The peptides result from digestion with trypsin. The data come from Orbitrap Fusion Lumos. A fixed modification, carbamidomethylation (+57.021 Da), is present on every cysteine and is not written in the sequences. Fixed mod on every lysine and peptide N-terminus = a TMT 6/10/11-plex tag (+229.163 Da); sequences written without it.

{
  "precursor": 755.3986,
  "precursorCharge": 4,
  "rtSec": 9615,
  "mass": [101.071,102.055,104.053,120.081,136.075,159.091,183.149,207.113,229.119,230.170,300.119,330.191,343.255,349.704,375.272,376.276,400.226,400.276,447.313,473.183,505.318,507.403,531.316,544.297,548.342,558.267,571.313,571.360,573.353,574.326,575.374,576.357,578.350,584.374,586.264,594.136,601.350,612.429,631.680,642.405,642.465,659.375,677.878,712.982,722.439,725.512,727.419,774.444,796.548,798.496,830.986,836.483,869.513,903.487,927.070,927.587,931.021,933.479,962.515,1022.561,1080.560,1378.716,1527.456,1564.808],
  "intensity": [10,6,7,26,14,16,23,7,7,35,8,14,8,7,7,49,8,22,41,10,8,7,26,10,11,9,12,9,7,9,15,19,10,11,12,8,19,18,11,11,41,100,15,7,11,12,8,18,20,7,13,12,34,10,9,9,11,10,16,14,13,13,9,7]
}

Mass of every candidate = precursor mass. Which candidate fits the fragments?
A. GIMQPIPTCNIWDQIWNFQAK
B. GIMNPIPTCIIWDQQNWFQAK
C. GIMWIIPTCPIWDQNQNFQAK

A
How many b and y ions match? 11 for A, 8 for B and 7 for C.

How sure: 0.99
Peak assignments: 101.071 immonium Q; 104.053 immonium M; 120.081 immonium F; 159.091 immonium W; 230.170 intact tag; 376.276 y1; 400.276 b2; 447.313 y2; 473.183 PTCN internal; 531.316 b3; 575.374 y3; 586.264 PTCNI internal; 659.375 b4; 722.439 y4; 836.483 y5; 869.513 b6; 1022.561 y6; 1564.808 y10